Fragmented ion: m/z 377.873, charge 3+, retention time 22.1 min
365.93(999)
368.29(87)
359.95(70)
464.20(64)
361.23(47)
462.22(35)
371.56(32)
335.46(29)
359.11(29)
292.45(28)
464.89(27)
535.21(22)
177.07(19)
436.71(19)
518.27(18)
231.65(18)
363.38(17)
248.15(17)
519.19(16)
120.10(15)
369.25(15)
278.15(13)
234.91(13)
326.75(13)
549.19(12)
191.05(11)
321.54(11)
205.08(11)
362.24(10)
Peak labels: y3+ = 361.23, y4+ = 462.22, y8++ = 464.20, y9+++ = 359.11, b5++ = 292.45, y3+ isotope = 362.24
Interpretation: GFKYSSTLTK [90%]
Chemical formula: C52H82N12O16
Calculated monoisotopic mass: 1130.5972 Da
Backbone bonds with an ion: 5 of 9
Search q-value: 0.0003
Order taken from the database: K3-S5, L8-K10

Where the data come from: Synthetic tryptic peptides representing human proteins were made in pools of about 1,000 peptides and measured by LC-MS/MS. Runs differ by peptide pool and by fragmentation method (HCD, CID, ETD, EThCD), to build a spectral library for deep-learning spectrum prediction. The sample: run type: standard; material: synthetic tryptic peptide pool. How were the spectra acquired? On Orbitrap Fusion ETD, using CID. Low-resolution MS/MS; allow 0.5 m/z on fragment masses. These are synthetic peptides, not a digest.